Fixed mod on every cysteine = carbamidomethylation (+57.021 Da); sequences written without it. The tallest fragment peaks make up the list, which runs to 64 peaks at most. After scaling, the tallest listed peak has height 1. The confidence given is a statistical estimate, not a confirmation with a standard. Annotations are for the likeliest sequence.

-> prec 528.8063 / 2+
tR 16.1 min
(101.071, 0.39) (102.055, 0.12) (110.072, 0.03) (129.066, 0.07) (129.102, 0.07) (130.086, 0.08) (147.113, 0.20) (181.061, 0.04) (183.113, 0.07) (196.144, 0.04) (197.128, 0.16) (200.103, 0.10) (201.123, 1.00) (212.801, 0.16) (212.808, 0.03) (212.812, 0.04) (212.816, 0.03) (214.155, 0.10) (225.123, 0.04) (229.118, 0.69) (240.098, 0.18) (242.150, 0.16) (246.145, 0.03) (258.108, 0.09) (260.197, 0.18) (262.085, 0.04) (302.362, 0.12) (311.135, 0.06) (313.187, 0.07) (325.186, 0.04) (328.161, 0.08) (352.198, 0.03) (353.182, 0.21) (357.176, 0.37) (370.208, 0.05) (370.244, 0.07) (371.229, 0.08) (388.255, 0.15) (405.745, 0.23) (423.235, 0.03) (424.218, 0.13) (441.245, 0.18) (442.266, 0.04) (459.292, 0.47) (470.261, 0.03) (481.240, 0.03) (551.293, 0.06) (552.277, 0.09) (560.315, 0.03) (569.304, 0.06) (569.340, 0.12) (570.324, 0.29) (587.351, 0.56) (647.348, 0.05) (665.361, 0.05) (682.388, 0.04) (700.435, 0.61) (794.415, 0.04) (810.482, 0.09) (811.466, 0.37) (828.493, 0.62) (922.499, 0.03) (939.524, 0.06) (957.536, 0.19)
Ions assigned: 147.113: y1, 260.197: y2, 388.255: y3, 459.292: y4, 587.351: y5, 700.435: y6, 828.493: y7, 957.536: y8, 229.118: b2, 357.176: b3, 470.261: b4, 129.102: y1-H2O, 130.086: y1-NH3, 370.244: y3-H2O, 371.229: y3-NH3, 442.266: y4-NH3, 570.324: y5-NH3, 811.466: y7-NH3, 939.524: y8-H2O, 201.123: a2, 200.103: int(QA), 214.155: int(QI-CO), 240.098: int(EQ-H2O), 242.150: int(QI), 258.108: int(EQ), 313.187: int(IQA), 328.161: int(QAQ), 370.208: int(QIQ), 441.245: int(QIQA), 101.071: Imm-Q, 102.055: Imm-E
Putative IDs:
#1 VEQIQAQIK	firm, 99%
Mods: none | Chemical formula: C46H81N13O15 | Theoretical neutral mass: 1055.5975 Da | Mass error: +0.5 ppm | Intensity explained: 77% | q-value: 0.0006 | Observed mass: 1055.598 Da | Order not fixed by the main ion series: none

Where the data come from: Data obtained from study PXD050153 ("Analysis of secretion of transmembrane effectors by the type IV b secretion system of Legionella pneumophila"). Organism of origin: Legionella pneumophila. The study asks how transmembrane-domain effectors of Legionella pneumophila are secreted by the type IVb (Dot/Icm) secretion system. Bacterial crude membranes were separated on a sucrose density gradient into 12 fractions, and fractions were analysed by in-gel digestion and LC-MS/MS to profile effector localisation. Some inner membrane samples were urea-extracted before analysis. Digestion was done with trypsin. Tandem mass spectra were obtained on Q Exactive by means of HCD fragmentation.